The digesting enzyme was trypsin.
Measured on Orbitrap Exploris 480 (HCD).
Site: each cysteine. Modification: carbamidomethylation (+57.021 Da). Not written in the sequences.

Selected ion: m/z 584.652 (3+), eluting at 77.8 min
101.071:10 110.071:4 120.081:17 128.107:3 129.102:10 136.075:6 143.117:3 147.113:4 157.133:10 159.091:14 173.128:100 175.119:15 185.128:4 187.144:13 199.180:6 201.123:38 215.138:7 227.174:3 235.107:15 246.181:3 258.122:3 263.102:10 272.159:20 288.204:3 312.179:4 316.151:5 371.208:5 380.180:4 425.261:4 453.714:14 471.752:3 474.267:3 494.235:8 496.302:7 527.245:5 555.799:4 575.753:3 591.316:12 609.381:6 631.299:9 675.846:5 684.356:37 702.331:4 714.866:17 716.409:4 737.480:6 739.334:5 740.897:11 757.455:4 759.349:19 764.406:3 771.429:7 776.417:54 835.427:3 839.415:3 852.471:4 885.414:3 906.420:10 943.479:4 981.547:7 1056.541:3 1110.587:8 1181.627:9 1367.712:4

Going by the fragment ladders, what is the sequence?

The precursor at m/z 584.652, charge 3+, has a neutral mass of 1750.934 Da.

y series, read from the C-terminus, beginning at water plus a proton (19.018):
y1 175.119: +156.101 = R
y2 312.179: +137.060 = H
y3 425.261: +113.082 = L/I
y4 496.302: +71.041 = A
y5 609.381: +113.079 = L/I
y6 737.480: +128.099 = K
y8 981.547: +244.067 = tentatively D + E, order unknown
y9 1110.587: +129.040 = E
y10 1181.627: +71.040 = A
y11 1367.712: +186.085 = W
Gap between the last y ion and the whole peptide (MH+): 384.23 = an open gap

b series, read from the N-terminus, starting from a proton (1.007):
b2 201.123: +200.116 = tentatively L/I + S, or T + V, order unknown
b3 272.159: +71.036 = A

From b 272.159, y 1367.712 and the neutral mass: 113.08 = L/I

Combined: [200.116]ALWAE[244.067]KLALHR. These steps give only the mass of each gap. Read L as L or I.

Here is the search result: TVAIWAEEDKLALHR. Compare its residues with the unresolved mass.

The gap of 200.116 is TV, calculated 200.116.
The gap of 244.067 is ED, calculated 244.070.
The whole peptide comes to 1750.937 Da, against 1750.934 measured.

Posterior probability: 99%
Ions assigned: 110.071 imm H, 157.133 int AI-CO, 159.091 imm W, 173.128 a2, 175.119 y1, 185.128 int AI, 201.123 b2, 258.122 int WA, 272.159 b3, 312.179 y2, 371.208 int AIW, 425.261 y3, 496.302 y4, 555.799 y9 2+, 591.316 y10 2+, 609.381 y5, 675.846 y11-NH3 2+, 684.356 y11 2+, 737.480 y6, 740.897 y12 2+, 776.417 y13 2+, 981.547 y8, 1110.587 y9, 1181.627 y10, 1367.712 y11
Another precursor seems to contribute: DFFGAHGFDR/2 at m/z 584.76, with 263.102 b2, 494.235 y4, 702.331 y6, 759.349 y7, 906.420 y8